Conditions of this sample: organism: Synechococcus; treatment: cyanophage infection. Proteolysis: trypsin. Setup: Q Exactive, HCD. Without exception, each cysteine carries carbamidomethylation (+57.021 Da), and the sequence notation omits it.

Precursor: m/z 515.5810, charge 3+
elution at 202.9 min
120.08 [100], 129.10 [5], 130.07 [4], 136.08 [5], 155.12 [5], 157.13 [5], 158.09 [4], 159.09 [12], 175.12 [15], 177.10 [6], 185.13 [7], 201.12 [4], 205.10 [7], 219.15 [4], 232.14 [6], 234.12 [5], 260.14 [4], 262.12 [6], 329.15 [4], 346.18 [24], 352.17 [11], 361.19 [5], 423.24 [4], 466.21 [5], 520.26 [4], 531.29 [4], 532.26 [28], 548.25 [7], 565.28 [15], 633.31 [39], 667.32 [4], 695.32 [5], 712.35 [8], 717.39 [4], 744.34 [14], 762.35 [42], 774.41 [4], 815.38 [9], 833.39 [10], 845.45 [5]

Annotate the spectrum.
y1 +R (175.12), y2 +G (232.14), y3 +N (346.18), y4 +W (532.26), y5 +T (633.31), y6 +E (762.35), y7 +A (833.39), b2 +FG (205.10), b3 +F (352.17), b5 +VN (565.28), b6 +F (712.35), y1-NH3 (158.09), y3-NH3 (329.15), y6-H2O (744.34), y7-H2O (815.38), b5-NH3 (548.25), b6-NH3 (695.32), a2 (177.10), int(NF-CO) (234.12), int(NF) (262.12), int(FVN) (361.19), immonium F (120.08), immonium W (159.09)

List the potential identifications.
1. FGFVNFAETWNGR	0.99

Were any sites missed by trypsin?
No, none.

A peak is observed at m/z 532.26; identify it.
m/z 532.26 is y4: the last 4 residues (WNGR), charge 1+.

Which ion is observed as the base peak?
The signal at m/z 120.08 corresponds to immonium F, namely the immonium ion of phenylalanine.

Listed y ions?
y1, y2, y3, y4, y5, y6 and y7.